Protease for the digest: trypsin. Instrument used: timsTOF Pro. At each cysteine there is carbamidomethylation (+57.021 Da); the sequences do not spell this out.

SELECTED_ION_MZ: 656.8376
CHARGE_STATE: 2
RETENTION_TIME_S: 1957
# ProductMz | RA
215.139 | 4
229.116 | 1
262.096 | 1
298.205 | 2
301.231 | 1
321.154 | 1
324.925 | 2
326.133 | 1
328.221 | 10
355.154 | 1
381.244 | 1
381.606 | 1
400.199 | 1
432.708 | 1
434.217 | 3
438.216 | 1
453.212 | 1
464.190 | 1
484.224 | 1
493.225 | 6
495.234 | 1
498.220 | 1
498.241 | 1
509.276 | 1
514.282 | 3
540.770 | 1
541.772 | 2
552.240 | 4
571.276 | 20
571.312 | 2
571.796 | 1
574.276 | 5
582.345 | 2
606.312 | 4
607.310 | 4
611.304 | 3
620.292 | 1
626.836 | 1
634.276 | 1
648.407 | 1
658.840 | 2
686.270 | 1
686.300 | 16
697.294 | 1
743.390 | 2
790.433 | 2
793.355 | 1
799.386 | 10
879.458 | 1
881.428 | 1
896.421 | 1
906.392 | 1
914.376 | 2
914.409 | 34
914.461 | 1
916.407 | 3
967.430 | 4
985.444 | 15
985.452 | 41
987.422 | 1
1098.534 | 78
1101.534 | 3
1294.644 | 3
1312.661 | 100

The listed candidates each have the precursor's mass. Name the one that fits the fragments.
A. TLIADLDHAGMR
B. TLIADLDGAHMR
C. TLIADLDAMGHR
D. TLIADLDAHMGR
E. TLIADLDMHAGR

A = TLIADLDHAGMR.

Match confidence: 99%
Annotation:
215.14,b2
229.12,DL internal
328.22,b3
381.24,b4-18
400.20,y7^2
434.22,y4
484.22,y9-18^2
493.23,y9^2
514.28,b5
540.77,y10-18^2
571.28,y5
606.31,y11^2
686.30,y6
799.39,y7
879.46,b8
914.41,y8
967.43,y9-18
985.45,y9
1098.53,y10
1312.66,prec